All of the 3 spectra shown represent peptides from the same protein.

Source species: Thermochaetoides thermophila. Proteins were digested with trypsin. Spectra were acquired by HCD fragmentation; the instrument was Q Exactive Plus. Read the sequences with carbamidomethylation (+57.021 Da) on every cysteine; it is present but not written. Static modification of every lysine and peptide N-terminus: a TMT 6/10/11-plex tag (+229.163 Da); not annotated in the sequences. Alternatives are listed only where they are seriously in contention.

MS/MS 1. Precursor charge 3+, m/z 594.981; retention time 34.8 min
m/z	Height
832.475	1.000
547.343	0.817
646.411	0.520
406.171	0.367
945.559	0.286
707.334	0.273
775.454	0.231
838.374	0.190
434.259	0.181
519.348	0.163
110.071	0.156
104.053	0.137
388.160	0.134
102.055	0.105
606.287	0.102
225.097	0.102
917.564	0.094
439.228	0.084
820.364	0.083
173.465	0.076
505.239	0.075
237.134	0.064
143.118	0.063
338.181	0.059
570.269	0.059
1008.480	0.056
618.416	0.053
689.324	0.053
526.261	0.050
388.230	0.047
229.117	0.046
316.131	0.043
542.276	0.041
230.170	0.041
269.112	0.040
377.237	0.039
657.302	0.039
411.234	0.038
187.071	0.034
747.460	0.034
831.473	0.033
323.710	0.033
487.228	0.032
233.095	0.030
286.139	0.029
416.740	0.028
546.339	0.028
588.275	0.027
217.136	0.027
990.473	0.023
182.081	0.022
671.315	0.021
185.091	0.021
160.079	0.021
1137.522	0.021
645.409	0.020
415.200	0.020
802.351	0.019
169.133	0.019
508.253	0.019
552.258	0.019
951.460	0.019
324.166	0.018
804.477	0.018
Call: FGIVEGLMTTVHSY (0.99)
Matched peaks:
182.081  y1
269.112  y2
406.171  y3
505.239  y4
606.287  y5
707.334  y6
838.374  y7
951.460  y8
1008.480  y9
1137.522  y10
377.237  b1
434.259  b2
547.343  b3
646.411  b4
775.454  b5
832.475  b6
945.559  b7
388.160  y3-H2O
487.228  y4-H2O
588.275  y5-H2O
689.324  y6-H2O
820.364  y7-H2O
990.473  y9-H2O
519.348  a3
618.416  a4
747.460  a5
804.477  a6
917.564  a7
187.071  int EG
225.097  int HS
229.117  int VE
233.095  int MT
237.134  int VH
286.139  int VEG
324.166  int VHS
338.181  int TVH
439.228  int TTVH
102.055  imm. E
104.053  imm. M
110.071  imm. H
230.170  intact tag

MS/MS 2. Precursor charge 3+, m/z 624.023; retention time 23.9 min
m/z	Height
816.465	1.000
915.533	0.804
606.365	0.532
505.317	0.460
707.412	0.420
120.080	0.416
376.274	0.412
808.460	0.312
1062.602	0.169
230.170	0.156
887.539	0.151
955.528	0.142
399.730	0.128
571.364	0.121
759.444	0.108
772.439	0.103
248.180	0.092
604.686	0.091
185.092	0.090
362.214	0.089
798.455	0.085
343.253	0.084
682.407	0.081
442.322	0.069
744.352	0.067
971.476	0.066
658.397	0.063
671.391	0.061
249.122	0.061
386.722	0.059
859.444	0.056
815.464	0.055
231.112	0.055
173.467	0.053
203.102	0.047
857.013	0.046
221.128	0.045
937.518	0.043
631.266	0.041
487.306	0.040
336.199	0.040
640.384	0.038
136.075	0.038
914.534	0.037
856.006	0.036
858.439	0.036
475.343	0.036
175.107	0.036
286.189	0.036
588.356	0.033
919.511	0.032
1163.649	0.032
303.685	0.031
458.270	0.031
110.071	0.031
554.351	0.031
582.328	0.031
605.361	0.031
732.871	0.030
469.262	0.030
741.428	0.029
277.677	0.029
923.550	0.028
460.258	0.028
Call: IVESTGVFTTTEK (0.99)
Matched peaks:
376.274  y1
505.317  y2
606.365  y3
303.685  y3^2+
707.412  y4
808.460  y5
955.528  y6
343.253  b1
442.322  b2
571.364  b3
658.397  b4
759.444  b5
816.465  b6
915.533  b7
1062.602  b8
1163.649  b9
487.306  y2-H2O
588.356  y3-H2O
937.518  y6-H2O
469.262  y6-H2O^2+
640.384  b4-H2O
741.428  b5-H2O
798.455  b6-H2O
887.539  a7
175.107  int TT-CO
185.092  int TT-H2O
203.102  int TT
221.128  int FT-CO
231.112  int FT-H2O
249.122  int FT
120.080  imm. F
230.170  intact tag

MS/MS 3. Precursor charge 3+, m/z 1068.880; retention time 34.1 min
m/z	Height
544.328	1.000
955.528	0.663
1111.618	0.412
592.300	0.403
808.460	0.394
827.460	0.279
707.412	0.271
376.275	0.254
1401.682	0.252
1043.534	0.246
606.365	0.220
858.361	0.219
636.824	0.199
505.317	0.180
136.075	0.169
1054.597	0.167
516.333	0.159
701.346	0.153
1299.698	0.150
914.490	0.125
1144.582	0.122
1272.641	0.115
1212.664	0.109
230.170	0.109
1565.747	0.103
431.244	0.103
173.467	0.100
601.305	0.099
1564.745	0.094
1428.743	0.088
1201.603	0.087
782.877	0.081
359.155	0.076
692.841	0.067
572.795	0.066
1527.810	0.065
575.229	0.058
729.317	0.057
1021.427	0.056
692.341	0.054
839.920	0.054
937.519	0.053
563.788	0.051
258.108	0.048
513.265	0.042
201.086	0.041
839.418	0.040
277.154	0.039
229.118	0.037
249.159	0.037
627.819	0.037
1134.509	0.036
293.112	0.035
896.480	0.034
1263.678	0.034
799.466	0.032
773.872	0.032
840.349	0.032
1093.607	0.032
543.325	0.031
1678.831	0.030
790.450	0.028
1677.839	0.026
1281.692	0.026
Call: SNIPWSETGAEYIVESTGVFTTTEK (0.99)
Matched peaks:
376.275  y1
505.317  y2
606.365  y3
707.412  y4
808.460  y5
955.528  y6
1054.597  y7
1111.618  y8
1212.664  y9
1299.698  y10
1428.743  y11
1527.810  y12
431.244  b2
544.328  b3
827.460  b5
914.490  b6
1043.534  b7
1144.582  b8
1201.603  b9
1272.641  b10
1401.682  b11
1564.745  b12
1677.839  b13
790.450  y5-H2O
937.519  y6-H2O
1093.607  y8-H2O
1281.692  y10-H2O
896.480  b6-H2O
516.333  a3
799.466  a5
201.086  int AE
229.118  int VE
249.159  int YI-CO
258.108  int GAE
277.154  int YI
293.112  int EY
359.155  int ETGA
136.075  imm. Y
230.170  intact tag
1565.747  b12 M+1
1678.831  b13 M+1

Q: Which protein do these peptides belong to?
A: Glyceraldehyde-3-phosphate dehydrogenase (CTHT_0004880, G0RXZ8, Chaetomium thermophilum).

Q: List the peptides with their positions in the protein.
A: SNIPWSETGAEYIVESTGVFTTTEK (82-106), IVESTGVFTTTEK (94-106), FGIVEGLMTTVHSY (167-180).

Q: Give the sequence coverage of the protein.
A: The protein has 338 residues and they cover 39 of them (12%).